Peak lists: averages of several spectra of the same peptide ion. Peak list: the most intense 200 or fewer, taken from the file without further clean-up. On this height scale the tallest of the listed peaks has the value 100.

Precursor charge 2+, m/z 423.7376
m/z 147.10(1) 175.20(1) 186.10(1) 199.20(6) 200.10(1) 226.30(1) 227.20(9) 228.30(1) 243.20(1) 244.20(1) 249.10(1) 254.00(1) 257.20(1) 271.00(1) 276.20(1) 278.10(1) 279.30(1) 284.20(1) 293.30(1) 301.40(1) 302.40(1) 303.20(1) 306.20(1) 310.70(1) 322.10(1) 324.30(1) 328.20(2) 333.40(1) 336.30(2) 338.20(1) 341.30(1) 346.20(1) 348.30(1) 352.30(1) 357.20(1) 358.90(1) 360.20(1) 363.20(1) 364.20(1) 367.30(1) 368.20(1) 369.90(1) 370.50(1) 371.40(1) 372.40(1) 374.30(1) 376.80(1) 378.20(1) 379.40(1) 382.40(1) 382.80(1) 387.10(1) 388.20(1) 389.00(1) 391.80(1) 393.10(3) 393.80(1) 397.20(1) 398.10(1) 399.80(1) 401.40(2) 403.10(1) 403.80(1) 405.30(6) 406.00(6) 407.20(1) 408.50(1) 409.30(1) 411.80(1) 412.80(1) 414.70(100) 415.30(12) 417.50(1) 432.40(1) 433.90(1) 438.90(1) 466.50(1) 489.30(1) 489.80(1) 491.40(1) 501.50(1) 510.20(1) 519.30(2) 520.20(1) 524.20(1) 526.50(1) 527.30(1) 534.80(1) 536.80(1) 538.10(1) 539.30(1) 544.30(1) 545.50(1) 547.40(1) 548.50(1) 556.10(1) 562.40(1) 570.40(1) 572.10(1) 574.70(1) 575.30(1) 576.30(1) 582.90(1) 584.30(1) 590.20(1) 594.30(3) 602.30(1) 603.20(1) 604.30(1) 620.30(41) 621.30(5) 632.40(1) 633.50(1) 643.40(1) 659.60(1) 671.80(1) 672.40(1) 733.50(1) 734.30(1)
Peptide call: ILTSEQR, probability 0.95
PTMs: none | Elemental formula: C35H63N11O13 | Calculated mass: 845.4607 Da | Bond coverage: 2 of 6 | Protein match: Ribosome biogenesis protein erb1 (erb1, O74399) | Organism: Schizosaccharomyces pombe | Order not fixed by the main ion series: S4-R7
Peak annotations:
199.20	a2
227.20	b2
414.70	precursor-H2O++
519.30	y4
520.20	y4 13C
620.30	y5
621.30	y5 13C

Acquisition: The sample derives from Schizosaccharomyces pombe. Which fragmentation method? CID. Expect fragment mass errors of up to 0.5 m/z.